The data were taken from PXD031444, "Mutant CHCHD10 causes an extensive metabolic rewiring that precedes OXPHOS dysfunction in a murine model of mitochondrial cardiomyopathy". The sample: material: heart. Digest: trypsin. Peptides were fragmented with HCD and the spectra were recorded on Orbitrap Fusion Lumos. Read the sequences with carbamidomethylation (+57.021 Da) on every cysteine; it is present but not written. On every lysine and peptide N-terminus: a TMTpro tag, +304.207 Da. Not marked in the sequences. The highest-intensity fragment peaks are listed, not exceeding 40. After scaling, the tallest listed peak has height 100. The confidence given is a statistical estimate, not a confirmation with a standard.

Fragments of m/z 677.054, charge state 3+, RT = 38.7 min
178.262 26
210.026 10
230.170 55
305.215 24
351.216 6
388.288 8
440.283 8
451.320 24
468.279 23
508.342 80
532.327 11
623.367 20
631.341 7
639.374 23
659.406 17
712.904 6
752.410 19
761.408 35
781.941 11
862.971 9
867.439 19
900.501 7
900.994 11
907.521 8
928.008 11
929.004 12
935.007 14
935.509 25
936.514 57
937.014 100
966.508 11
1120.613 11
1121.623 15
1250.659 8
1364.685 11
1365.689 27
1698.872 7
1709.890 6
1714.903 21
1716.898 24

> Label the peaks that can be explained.
y1 (451.320), y2 (508.342), y3 (623.367), y4 (752.410), y5 (867.439), y6 (966.508), b1 (468.279), b2 (631.341), b3^2+ (532.327), b5^2+ (639.374), b7^2+ (761.408), a1 (440.283), cleaved tag (305.215)

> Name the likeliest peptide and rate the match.
YYKVDEN(+0.98)GK
How sure: almost certain

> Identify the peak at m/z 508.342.
m/z 508.342 is y2: the last 2 residues (GK), charge 1+.